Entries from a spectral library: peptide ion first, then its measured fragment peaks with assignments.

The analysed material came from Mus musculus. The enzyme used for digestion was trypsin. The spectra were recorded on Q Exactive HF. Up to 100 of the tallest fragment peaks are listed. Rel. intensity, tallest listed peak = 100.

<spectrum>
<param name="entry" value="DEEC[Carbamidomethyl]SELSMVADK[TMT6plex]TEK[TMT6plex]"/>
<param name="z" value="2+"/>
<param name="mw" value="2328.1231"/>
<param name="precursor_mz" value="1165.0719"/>
<Mz>121.089 133.043 147.077 157.061 158.136 159.133 173.092 175.157 176.160 181.061 186.153 188.160 189.087 199.071 213.086 217.082 220.075 227.067 229.167 230.060 230.170 240.098 241.082 245.077 248.070 250.082 259.092 268.093 272.070 286.103 290.080 296.087 312.155 313.244 314.098 328.114 356.108 359.102 369.177 373.135 374.119 376.275 377.113 391.146 401.112 407.119 419.123 425.130 426.114 443.141 481.813 482.315 488.145 490.198 492.140 505.318 506.156 508.167 512.162 530.174 534.151 539.828 544.330 575.348 588.355 603.172 606.365 621.181 625.381 641.206 708.775 708.805 714.203 732.214 733.918 750.222 790.461 805.497 806.499 920.523 963.624 992.558 1014.272 1078.649 1107.554 1149.689 1237.667 1248.755 1379.794 1422.782 1465.826 1466.829 1579.913</Mz>
<height>3 15 7 4 3 2 2 2 2 10 3 8 2 12 2 42 4 3 3 3 100 3 5 66 9 2 8 11 10 5 17 4 4 3 4 3 8 24 3 3 47 52 14 15 8 3 3 4 3 15 4 52 4 3 3 18 3 3 13 8 8 8 3 11 9 8 25 4 3 3 4 3 3 4 13 3 4 10 11 3 43 4 3 11 3 37 3 20 4 3 3 23 8</height>
<assignment>"" "imm(C(cam))" "" "" "" "" "" "" "" "" "" "" "" "" "" "a2" "internal-C[Carbamidomethyl]S-CO" "b2-H2O" "" "internal-C[Carbamidomethyl]S-H2O" "cleaved tag" "" "internal-EE-H2O" "b2" "internal-C[Carbamidomethyl]S" "" "internal-EE" "" "internal-EC[Carbamidomethyl]-H2O" "" "internal-EC[Carbamidomethyl]" "" "" "" "" "" "b3-H2O" "internal-EC[Carbamidomethyl]S-H2O" "" "" "b3" "y1" "internal-EC[Carbamidomethyl]S" "" "internal-EEC[Carbamidomethyl]-H2O" "" "internal-EEC[Carbamidomethyl]" "" "" "" "" "" "" "internal-C[Carbamidomethyl]SEL" "" "y2" "a4" "" "" "" "b4" "" "internal-ADK[TMT6plex]" "" "y3-H2O" "b5-H2O" "y3" "b5" "" "" "" "" "" "b6-H2O" "y9^2+" "b6" "y10^2+" "" "" "" "y4" "" "" "y5" "y15^2+" "y6" "" "y7" "y8" "" "" "y9" "y10"</assignment>
</spectrum>
Confidence: 99%